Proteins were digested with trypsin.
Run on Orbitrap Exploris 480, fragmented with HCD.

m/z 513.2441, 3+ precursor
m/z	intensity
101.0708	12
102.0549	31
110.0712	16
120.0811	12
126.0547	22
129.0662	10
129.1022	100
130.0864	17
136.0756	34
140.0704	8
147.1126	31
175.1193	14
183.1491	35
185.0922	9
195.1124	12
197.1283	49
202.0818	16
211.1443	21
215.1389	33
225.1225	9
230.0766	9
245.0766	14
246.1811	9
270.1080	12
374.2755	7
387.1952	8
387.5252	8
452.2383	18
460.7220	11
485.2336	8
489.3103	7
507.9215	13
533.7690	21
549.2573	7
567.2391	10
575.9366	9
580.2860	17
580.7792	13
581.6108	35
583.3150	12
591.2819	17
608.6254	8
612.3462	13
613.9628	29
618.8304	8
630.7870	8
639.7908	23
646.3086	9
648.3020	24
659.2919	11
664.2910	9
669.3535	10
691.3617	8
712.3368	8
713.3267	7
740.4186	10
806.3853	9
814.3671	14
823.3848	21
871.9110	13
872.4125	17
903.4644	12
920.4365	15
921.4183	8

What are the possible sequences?
ELNDYYQAHKEK
ID confidence: 90%
Other contenders: none in contention

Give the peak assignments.
y1-H2O+ = 129.1022, Imm-Y = 136.0756, a2+ = 215.1389, y1+ = 147.1126, a1+ = 102.0549, y10++ = 648.3020, y10-NH3++ = 639.7908, y8++ = 533.7690, y7++ = 452.2383, y1-NH3+ = 130.0864, y9++ = 591.2819, Imm-H = 110.0712, y5+ = 612.3462, y7+ = 903.4644, Imm-Q = 101.0708, b2-H2O+ = 225.1225
Further peaks fit a co-eluting peptide: LPPPPEQDQKNDDSDKVK (4+, m/z 513.26): b2+ = 211.1443, y2+ = 246.1811, y3+ = 374.2755, y6+ = 691.3617, y7+ = 806.3853, y8+ = 920.4365